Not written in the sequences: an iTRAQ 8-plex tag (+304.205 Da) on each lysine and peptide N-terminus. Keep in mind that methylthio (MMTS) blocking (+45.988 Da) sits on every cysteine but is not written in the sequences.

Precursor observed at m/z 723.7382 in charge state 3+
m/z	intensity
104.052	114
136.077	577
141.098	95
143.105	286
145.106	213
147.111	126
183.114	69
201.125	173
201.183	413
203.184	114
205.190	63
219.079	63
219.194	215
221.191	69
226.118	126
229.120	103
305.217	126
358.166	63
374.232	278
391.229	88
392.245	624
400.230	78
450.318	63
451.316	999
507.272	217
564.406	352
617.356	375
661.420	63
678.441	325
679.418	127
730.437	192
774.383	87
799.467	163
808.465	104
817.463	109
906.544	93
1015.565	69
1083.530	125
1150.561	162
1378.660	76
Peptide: SPQISMSDIDLNLK
Match confidence: very high
Runners-up: none found
Elemental formula: C80[13C]14H161N23[15N]2O30S | Calculated monoisotopic mass: 2168.1972 Da | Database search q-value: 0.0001 | Neutral mass: 2168.193 Da | Order taken from the database: P2-Q3, M6-D8
Fragment annotation: 451.32 y1, 564.41 y2, 678.44 y3, 906.54 y5, 392.25 b1, 617.36 b3, 730.44 b4, 817.46 b5, 1150.56 b8, 1378.66 b10, 661.42 y3-17, 799.47 b5-18, 219.08 internal-SM, 226.12 internal-PQ, 104.05 immonium M

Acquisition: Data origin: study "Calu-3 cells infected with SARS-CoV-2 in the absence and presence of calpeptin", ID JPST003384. The specimen is from Homo sapiens. Experimental condition: strain: Calu-3; material: cells. Proteolysis: trypsin. Which instrument? TripleTOF 5600.